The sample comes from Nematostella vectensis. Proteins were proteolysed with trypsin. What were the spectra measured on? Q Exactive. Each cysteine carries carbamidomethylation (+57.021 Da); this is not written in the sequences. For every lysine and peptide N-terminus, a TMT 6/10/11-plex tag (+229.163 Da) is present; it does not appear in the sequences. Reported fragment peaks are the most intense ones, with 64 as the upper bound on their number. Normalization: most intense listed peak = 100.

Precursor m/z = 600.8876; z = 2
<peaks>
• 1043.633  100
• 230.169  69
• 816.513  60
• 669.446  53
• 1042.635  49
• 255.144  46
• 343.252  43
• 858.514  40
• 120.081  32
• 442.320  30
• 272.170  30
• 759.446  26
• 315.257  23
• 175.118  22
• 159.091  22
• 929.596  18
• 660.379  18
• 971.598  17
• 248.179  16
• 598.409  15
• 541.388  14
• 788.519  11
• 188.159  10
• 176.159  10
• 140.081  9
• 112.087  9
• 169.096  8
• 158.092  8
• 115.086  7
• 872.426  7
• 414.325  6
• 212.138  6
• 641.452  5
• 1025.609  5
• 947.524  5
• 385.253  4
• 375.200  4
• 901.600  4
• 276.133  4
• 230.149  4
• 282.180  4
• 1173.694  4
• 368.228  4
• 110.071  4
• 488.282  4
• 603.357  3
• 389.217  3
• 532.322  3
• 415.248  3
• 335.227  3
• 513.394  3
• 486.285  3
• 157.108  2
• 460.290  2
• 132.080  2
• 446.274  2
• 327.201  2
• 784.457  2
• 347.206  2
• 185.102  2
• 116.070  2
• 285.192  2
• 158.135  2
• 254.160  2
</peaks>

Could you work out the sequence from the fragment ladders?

Neutral mass 1199.761 Da (precursor m/z 600.8876, 2+).

y ions read from the C-terminal end; the starting point is water plus a proton (19.018):
y1 175.118: +156.100 = R
y2 272.170: +97.052 = P
y3 385.253: +113.083 = L/I
y4 532.322: +147.069 = F
y5 603.357: +71.035 = A
y6 660.379: +57.022 = G
y7 759.446: +99.067 = V
y8 858.514: +99.068 = V
MH+ - last y ion: 342.25 = L/I with the terminal +229.16

Start at 1.007 (a proton) and follow the b series from the N-terminus:
b1 343.252: +342.245 = L/I with the terminal +229.16
b2 442.320: +99.068 = V
b3 541.388: +99.068 = V
b4 598.409: +57.021 = G
b5 669.446: +71.037 = A
b6 816.513: +147.067 = F
b7 929.596: +113.083 = L/I
Last b -> MH+ - H2O (whole peptide): 253.16 = a mass that would fit P + R

The peptide that matches is LVVGAFIPR, with a calculated mass of 1199.759 Da. The ladders do not distinguish L from I.

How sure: 99%
Peak annotations: 230.169 is tag ion; 816.513 is b6; 669.446 is b5; 255.144 is y2-NH3; 343.252 is b1; 858.514 is y8; 120.081 is immonium F; 442.320 is b2; 272.170 is y2; 759.446 is y7; 315.257 is a1; 175.118 is y1; 929.596 is b7; 660.379 is y6; 598.409 is b4; 541.388 is b3; 788.519 is a6; 112.087 is immonium R-NH3; 158.092 is y1-NH3; 414.325 is a2; 641.452 is a5; 385.253 is y3; 375.200 is internal VGAF; 901.600 is a7; 276.133 is internal GAF; 368.228 is y3-NH3; 603.357 is y5; 389.217 is internal GAFI; 532.322 is y4; 513.394 is a3; 157.108 is y1-H2O; 327.201 is internal VVGA; 254.160 is y2-H2O